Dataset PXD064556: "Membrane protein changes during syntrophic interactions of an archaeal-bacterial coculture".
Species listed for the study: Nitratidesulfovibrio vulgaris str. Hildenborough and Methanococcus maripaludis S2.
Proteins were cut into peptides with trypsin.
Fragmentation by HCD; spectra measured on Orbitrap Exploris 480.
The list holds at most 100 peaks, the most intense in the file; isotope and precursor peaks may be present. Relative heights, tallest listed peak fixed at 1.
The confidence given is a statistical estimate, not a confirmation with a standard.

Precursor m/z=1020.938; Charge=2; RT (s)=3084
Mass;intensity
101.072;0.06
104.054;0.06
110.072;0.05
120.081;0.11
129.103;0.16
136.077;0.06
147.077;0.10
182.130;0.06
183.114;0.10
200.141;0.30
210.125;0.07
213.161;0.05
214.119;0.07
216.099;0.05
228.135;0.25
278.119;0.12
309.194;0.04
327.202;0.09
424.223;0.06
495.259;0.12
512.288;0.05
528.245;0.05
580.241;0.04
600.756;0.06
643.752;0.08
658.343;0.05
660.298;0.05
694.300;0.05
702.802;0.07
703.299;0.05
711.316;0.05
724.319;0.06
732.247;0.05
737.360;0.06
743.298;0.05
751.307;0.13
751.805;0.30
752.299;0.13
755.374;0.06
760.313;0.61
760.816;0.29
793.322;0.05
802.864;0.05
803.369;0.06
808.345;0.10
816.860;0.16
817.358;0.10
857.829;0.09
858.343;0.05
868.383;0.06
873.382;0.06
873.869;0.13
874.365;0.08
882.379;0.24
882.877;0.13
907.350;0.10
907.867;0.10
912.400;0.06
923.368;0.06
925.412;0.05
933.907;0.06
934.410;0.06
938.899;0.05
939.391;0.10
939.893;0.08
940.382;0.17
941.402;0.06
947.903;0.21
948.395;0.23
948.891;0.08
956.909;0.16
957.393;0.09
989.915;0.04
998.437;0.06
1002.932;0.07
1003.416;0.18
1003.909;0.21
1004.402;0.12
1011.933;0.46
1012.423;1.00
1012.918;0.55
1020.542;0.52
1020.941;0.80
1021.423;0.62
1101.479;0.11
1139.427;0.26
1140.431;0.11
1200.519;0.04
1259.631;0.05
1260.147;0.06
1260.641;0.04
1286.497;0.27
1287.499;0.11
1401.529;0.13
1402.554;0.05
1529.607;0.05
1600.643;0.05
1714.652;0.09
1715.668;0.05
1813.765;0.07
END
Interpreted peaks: 147.077 y1 | 278.119 y2 | 732.247 y6 | 1139.427 y9 | 1286.497 y10 | 1401.529 y11 | 1529.607 y12 | 1600.643 y13 | 1714.652 y14 | 1813.765 y15 | 228.135 b2 | 327.202 b3 | 512.288 b5 | 755.374 b7 | 210.125 b2-H2O | 309.194 b3-H2O | 424.223 b4-NH3 | 495.259 b5-NH3 | 737.360 b7-H2O | 101.072 a1 | 200.141 a2 | 1011.933 prec-H2O++ | 1012.423 prec-NH3++ | 1020.941 prec++ | 214.119 VN internal | 104.054 immonium M | 120.081 immonium F | 136.077 immonium Y | 1012.918 prec-NH3++ 13C | 1140.431 y9 13C | 1287.499 y10 13C | 1715.668 y14 13C
Shortlist:
  QVVNAQDFPYFGDLMMQ with a potassium ion in place of a proton (+37.956 Da) (unlocalised)	0.90
Protein match: Oligopeptide/dipeptide ABC transporter, periplasmic oligopeptide/dipeptide-binding protein (DVU_0169, Q72FP4); Position in protein: 504-520; Organism: Nitratidesulfovibrio vulgaris; Precursor neutral mass: 2039.861 Da